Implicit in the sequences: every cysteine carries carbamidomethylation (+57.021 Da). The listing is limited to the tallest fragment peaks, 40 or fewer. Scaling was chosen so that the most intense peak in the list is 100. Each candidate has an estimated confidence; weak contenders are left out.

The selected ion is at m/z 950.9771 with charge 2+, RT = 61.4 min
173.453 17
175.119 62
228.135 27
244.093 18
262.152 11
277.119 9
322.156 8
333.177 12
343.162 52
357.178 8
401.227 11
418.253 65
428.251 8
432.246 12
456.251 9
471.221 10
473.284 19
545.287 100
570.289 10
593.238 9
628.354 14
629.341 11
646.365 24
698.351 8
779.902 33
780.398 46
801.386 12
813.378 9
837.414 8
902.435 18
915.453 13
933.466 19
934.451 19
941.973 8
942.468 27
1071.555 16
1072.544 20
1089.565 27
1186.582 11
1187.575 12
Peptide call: VQDLNQNGLTGDIDSRR
Confidence in the match: 0.99
Other possibilities: none close
Mods: none; Formula: C76H129N27O30; Theoretical neutral mass: 1899.9399 Da; Matched intensity: 79%; Backbone bonds with an ion: 8 of 16; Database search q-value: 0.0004; Source protein: Outer membrane protein transport protein, Ompp1/FadL/TodX family (HMPREF0397_0080, D5RA45)
Labelled peaks:
y(1) 175.12
y(3) 418.25
y(5) 646.37
y(10) 1089.57
y(10)++ 545.29
y(14)++ 779.90
y(15)++ 837.41
b(2) 228.14
b(3) 343.16
b(5) 570.29
b(6) 698.35
y(3)-NH3 401.23
y(5)-H2O 628.35
y(5)-NH3 629.34
y(7)-NH3 801.39
y(8)-NH3 902.44
y(10)-H2O 1071.56
y(10)-NH3 1072.54
y(11)-NH3 1186.58
parent-H2O++ 941.97
parent-NH3++ 942.47
internal-QD 244.09
internal-QDL 357.18
internal-QDLN 471.22
y(14)++ iso1 780.40
y(11)-NH3 iso1 1187.58

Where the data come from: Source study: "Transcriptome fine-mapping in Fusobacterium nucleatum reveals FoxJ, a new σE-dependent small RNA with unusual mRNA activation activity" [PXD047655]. The origin of the sample is Fusobacterium nucleatum subsp. nucleatum ATCC 23726. Sample details: strain: ATCC 23726; material: cells; genome: NZ_CP028109.1. Enzyme: trypsin. Spectra were acquired by HCD fragmentation; the instrument was Orbitrap Fusion.